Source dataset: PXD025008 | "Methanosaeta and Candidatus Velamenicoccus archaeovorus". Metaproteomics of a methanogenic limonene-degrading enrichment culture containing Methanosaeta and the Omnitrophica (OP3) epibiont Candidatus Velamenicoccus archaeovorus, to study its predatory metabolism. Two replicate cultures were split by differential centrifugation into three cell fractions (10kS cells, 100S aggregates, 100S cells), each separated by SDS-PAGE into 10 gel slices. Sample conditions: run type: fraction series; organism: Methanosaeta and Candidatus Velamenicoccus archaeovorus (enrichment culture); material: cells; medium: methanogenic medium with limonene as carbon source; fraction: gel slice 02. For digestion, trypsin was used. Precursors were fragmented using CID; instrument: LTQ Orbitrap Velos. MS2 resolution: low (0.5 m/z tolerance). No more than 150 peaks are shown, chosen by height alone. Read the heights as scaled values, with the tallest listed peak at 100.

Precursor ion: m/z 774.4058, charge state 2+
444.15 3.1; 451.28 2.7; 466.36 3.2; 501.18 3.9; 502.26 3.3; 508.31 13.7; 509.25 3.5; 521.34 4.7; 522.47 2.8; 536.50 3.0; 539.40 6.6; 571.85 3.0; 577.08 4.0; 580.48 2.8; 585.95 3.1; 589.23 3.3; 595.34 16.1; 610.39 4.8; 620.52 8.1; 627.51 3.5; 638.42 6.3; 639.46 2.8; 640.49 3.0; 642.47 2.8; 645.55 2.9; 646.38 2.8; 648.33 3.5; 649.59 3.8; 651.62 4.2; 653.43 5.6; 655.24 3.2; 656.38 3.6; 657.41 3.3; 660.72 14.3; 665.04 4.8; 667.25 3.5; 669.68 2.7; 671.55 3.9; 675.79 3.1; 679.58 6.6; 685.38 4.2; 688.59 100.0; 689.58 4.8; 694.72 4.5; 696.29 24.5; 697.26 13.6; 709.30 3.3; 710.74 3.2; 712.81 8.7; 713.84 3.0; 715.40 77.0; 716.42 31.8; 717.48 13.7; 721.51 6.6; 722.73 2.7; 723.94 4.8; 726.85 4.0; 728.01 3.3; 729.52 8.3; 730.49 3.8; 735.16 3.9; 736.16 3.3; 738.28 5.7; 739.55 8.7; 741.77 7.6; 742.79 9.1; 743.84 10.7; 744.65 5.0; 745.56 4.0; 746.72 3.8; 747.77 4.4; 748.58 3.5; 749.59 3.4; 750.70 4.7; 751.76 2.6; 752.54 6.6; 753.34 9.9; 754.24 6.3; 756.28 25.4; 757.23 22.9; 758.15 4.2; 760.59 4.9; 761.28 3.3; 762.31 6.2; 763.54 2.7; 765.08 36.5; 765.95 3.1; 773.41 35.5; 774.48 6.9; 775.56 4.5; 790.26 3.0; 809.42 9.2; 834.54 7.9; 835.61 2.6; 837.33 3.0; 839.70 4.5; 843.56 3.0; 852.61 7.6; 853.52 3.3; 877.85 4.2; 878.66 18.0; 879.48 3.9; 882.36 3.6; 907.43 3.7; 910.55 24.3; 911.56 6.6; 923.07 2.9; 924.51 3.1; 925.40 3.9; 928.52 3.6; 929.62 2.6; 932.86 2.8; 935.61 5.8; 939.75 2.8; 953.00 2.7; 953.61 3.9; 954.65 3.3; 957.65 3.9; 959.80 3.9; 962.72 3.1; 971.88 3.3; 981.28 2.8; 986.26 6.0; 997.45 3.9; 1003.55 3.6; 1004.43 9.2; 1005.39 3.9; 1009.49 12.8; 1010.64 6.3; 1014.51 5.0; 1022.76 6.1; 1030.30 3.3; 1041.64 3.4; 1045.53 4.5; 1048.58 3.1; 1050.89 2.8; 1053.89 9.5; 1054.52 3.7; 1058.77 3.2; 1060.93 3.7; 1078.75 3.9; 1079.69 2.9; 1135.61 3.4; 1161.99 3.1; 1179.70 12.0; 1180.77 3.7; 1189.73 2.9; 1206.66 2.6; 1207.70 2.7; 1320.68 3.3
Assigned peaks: y3 (451.28); y4 (508.31); y5 (595.34); y6 (696.29); y7 (809.42); y8 (910.55); y9 (1009.49); y11 (1179.70); y13²⁺ (688.59); b6 (539.40); b7 (638.42); b8 (739.55); b9 (852.61); b10 (953.61); b6-H2O (521.34); b7-H2O (620.52); b8-H2O (721.51); b9-H2O (834.54); b10-H2O (935.61); precursor-H2O²⁺ (765.08); y4+i (509.25); b7+i (639.46); y6+i (697.26); b9-H2O+i (835.61); b9+i (853.52); y8+i (911.56); y9+i (1010.64); y11+i (1180.77)
Putative peptide: TAPVGLVTLTSGEM(ox)R [99%]
Modified residues: oxidation on M14
Calculated monoisotopic mass: 1546.8025 Da
Matched intensity: 34%
Bonds covered: 9 of 14
Measured neutral mass: 1546.797 Da